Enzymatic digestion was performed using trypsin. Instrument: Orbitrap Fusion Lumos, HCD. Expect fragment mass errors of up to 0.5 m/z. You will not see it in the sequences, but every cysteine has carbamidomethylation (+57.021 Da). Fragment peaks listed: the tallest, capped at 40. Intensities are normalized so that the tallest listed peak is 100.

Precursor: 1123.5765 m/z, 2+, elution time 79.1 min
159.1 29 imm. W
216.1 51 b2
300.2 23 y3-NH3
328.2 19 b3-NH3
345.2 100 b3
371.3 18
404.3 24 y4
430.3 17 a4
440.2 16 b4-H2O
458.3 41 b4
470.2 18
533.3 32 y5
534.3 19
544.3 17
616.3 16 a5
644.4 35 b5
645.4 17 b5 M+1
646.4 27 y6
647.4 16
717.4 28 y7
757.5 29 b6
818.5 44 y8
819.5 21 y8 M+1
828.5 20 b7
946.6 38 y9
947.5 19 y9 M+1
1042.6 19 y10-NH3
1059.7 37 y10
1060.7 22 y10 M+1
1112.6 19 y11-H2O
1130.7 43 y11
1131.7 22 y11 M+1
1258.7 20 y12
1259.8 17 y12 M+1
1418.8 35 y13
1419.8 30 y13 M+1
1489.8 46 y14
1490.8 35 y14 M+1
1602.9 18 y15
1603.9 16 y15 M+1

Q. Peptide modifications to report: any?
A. No modifications to list.

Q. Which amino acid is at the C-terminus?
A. Lysine, i.e. K.

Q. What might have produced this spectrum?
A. SQEIWLACQALQTAIESGIK
Chance of being right: 0.99

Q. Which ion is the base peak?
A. m/z 345.2 is labelled b3, which refers to the first 3 residues (SQE), charge 1+.

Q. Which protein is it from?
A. MICOS complex subunit MIC60 (A0A913X164), residues 608 to 627.